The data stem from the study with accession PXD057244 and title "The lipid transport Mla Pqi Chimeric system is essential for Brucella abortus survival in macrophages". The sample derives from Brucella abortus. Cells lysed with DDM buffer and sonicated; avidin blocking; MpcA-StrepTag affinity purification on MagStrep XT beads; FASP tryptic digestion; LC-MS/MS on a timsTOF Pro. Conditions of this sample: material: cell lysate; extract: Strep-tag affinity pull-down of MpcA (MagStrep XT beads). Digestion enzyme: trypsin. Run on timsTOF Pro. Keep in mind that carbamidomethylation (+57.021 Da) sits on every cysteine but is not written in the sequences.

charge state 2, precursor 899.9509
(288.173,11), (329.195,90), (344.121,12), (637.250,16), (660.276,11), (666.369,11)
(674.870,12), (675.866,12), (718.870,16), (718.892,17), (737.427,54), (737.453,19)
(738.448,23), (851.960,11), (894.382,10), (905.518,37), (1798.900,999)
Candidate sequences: {"SFESGEEKPAPPTIPGR": "90%"}
Theoretical neutral mass: 1797.8897 Da | Precursor mass error: -1.4 ppm | Explained intensity: 89% | Bonds covered: 5 of 16 | Taxon: Brucella abortus | Precursor neutral mass: 1797.887 Da | Order not fixed by the main ion series: S1-S4, G5-E6, E7-K8, P9-A10, P11-I14, P15-R17
Interpreted peaks:
* 1798.90 = prec
* 329.20 = y3
* 737.43 = y7
* 905.52 = y9
* 637.25 = b6
* 674.87 = y13 2+
* 894.38 = b8